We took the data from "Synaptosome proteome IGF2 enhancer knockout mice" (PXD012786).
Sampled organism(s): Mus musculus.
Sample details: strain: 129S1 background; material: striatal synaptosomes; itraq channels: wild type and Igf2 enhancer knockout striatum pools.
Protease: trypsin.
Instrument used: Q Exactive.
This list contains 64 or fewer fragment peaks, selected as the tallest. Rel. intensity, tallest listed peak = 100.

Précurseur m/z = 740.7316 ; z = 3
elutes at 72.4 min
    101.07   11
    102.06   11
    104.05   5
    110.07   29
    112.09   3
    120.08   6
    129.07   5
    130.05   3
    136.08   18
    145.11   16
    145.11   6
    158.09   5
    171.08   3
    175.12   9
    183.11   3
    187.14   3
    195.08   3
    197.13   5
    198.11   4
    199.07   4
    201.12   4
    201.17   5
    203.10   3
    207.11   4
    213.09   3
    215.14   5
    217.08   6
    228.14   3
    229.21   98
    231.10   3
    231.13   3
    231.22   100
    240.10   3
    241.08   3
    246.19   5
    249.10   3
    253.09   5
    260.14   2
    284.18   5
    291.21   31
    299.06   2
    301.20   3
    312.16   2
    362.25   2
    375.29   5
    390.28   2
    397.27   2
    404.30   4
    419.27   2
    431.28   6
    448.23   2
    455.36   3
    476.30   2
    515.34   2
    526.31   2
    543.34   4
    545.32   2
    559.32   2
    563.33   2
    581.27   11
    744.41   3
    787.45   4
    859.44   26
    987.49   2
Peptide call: (+144.10)-RIEGSGDQVDTLELSGGAK(+144.10)
Certainty: 99%
Close rivals: none in contention
PTMs: an iTRAQ 4-plex tag on the N-terminus and an iTRAQ 4-plex tag on K19 | Calculated mass: 2219.1637 Da | Bonds covered: 9 of 18 | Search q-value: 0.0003 | From protein: Dynamin-3 (Dnm3, Q8BZ98) | Position in protein: 343-361 | Organism: Mus musculus | Order not shown by the fragments: R1-E3, G4-G6, V9-L14
Peaks accounted for: 101.07 -> imm. Q, 102.06 -> imm. E, 112.09 -> imm. R-NH3, 145.11 -> tag ion, 291.21 -> y1, 362.25 -> y2, 397.27 -> b2-NH3, 419.27 -> y3, 476.30 -> y4, 526.31 -> b3-NH3, 543.34 -> b3, 545.32 -> y5-H2O, 563.33 -> y5, 744.41 -> b6, 859.44 -> b7, 987.49 -> b8